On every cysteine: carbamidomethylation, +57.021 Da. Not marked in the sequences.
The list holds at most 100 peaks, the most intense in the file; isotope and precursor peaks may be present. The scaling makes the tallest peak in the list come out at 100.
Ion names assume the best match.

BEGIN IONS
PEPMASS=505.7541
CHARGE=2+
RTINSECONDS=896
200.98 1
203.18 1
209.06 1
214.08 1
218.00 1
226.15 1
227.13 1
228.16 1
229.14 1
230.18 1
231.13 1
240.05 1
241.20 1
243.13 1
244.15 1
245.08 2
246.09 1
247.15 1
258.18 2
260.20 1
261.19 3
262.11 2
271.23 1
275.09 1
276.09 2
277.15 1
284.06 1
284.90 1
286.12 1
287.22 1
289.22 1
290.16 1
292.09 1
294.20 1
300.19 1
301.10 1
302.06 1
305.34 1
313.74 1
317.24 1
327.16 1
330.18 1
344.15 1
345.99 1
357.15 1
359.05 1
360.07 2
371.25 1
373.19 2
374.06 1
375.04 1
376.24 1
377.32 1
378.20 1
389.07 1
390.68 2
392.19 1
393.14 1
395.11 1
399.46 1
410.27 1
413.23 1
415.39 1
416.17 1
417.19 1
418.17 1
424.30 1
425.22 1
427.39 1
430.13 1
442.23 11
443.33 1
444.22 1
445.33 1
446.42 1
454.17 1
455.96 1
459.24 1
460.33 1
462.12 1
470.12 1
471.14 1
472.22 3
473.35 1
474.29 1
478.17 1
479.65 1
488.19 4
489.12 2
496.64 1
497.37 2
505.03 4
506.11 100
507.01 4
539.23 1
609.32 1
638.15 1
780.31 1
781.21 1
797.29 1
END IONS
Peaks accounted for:
276.09: y2
373.19: y3
472.22: y4
609.32: y5
780.31: y7
390.68: y7(2+)
539.23: b5
638.15: b6
258.18: y2-H2O
327.16: b3-H2O
203.18: a2
374.06: y3+i
473.35: y4+i
Best match: TENGHVPTR (secure, 98%)
Molecular formula: C41H67N15O15; Calculated mass: 1009.4941 Da; Share of listed intensity explained: 8%; Cleavages seen: 5 of 8; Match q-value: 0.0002; Protein match: Polyketide synthase PksR (pksR, O31784); Order not fixed by the main ion series: T1-E2, N3-G4, T8-R9

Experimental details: Biological source: Bacillus subtilis subsp. subtilis NCIB 3610 = ATCC 6051 = DSM 10. Conditions of this sample: strain: NCIB 3610; material: pellicle biofilm cells; time: 32 h. Peptides were produced with trypsin as the protease. Ion dissociation was performed by HCD. The fragment scans are low resolution (about ±0.5 m/z).